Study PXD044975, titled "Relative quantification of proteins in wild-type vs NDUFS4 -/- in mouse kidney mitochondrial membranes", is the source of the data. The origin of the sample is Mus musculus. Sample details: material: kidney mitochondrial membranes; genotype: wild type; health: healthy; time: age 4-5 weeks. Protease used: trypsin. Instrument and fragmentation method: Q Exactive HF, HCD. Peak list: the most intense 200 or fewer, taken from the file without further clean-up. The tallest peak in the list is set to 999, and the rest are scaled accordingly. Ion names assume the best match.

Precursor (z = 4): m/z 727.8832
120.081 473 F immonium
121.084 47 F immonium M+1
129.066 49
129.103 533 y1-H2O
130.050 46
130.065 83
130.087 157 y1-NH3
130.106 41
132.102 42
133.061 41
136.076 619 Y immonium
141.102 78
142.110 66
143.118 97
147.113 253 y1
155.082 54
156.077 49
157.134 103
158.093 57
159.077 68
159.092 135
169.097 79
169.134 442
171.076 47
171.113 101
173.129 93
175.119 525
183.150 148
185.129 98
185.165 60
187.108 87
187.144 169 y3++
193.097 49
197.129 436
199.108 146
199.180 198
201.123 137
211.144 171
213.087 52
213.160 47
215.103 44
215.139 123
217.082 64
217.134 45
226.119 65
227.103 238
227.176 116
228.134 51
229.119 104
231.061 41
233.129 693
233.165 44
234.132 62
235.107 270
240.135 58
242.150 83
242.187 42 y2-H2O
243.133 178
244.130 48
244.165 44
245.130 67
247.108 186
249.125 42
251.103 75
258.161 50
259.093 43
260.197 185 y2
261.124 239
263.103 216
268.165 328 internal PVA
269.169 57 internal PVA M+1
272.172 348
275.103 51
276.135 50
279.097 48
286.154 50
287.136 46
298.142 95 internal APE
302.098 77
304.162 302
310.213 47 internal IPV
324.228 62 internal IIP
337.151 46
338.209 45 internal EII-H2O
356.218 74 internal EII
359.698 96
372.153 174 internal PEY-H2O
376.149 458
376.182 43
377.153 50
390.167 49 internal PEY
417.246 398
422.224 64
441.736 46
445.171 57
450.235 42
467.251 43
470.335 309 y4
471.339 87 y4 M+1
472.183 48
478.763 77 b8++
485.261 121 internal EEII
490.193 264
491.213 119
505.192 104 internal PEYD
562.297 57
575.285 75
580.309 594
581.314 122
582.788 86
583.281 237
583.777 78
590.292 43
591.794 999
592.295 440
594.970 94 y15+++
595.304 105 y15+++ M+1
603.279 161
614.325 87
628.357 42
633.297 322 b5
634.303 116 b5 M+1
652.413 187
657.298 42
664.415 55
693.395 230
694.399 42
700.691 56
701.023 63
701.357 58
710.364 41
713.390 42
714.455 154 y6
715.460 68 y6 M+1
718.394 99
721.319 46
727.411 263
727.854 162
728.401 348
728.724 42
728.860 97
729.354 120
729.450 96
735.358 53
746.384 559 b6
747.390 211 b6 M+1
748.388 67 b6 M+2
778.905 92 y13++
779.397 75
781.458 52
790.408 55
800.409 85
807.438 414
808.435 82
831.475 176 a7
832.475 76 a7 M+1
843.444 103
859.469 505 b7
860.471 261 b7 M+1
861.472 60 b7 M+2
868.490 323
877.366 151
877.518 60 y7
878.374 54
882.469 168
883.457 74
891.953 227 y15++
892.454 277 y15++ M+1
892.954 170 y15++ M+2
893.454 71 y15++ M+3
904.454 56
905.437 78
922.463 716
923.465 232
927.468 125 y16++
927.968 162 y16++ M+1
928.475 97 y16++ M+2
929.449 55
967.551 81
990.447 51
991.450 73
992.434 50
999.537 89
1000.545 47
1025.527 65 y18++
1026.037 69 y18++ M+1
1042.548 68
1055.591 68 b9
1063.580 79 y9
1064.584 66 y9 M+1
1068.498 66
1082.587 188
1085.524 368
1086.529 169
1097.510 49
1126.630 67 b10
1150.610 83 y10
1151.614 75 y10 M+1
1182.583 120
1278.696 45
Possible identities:
* FAREEIIPVAPEYDKSGEYPFPLIK, probability 99%
PTMs: none | Formula: C138H206N30O39 | Error: -0.7 ppm | Cleavages seen: 15 of 24 | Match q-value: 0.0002 | Observed mass: 2907.504 Da | Residues whose order the peaks leave open: F1-E5, P11-E12, Y13-K15, G17-E18, P20-F21